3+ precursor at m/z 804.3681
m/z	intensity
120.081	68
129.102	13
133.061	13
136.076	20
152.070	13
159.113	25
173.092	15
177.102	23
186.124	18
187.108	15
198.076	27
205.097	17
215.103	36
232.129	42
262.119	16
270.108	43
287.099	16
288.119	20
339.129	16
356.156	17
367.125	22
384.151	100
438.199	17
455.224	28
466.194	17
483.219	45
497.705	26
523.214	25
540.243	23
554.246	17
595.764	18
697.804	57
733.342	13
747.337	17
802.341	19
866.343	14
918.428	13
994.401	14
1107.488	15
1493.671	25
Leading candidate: SVEM[Oxidation]HHEQLTEGVPGDNVGFNV
Reliability: 0.90
Alternative assignments: none found
Chemical formula: C102H155N29O37S; Precursor error: -1.4 ppm; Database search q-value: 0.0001
Fragment matches: [(384.15, "internal PGDN"), (120.08, "immonium F"), (697.80, "b12(2+)"), (483.22, "internal PGDNV"), (270.11, "internal PGD"), (232.13, "y2"), (215.10, "y2-17"), (497.71, "b8(2+)"), (1493.67, "b13"), (159.11, "a2"), (177.10, "internal GF-28"), (540.24, "internal PGDNVG"), (288.12, "internal TEG"), (802.34, "b7-64"), (595.76, "b10-18(2+)"), (205.10, "internal GF"), (554.25, "b9(2+)"), (747.34, "b13(2+)"), (287.10, "internal GDN"), (262.12, "internal FN"), (187.11, "b2"), (1107.49, "b9"), (994.40, "b8"), (866.34, "b7"), (918.43, "y9")]

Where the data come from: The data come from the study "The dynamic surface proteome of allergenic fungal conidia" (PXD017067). The sample: organism: Alternaria alternata; material: resting conidia. Digestion: trypsin. Instrument of acquisition: Q Exactive.